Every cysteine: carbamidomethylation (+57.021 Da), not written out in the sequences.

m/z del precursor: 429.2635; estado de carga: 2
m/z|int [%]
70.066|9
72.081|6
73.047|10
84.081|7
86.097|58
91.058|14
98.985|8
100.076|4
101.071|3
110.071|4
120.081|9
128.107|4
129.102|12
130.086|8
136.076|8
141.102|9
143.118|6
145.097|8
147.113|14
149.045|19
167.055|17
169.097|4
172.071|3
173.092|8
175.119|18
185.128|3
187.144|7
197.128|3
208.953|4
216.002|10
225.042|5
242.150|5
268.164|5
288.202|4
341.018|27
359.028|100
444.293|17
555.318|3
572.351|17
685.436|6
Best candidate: ATIQGVLR (99%)
Calculated monoisotopic mass: 856.5131 Da | Backbone bonds with an ion: 5 of 7 | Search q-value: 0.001 | Source protein: AP-2 complex subunit alpha-1 (Ap2a1, P17426) | Location: 557-564 | Taxon: Mus musculus | Observed mass: 856.512 Da | Order not fixed by the main ion series: A1-T2, G5-V6
What each peak is: imm. V 72.081 | imm. L/I 86.097 | imm. Q 101.071 | a2 145.097 | b2 173.092 | y1 175.119 | b3-H2O 268.164 | y2 288.202 | y4 444.293 | y5-NH3 555.318 | y5 572.351 | y6 685.436

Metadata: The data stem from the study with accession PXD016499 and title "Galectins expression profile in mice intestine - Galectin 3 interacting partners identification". Source species: Mus musculus. Sample conditions: strain: C57BL/6; material: jejunum enterocytes. The proteins underwent trypsin digestion. Fragmented by HCD.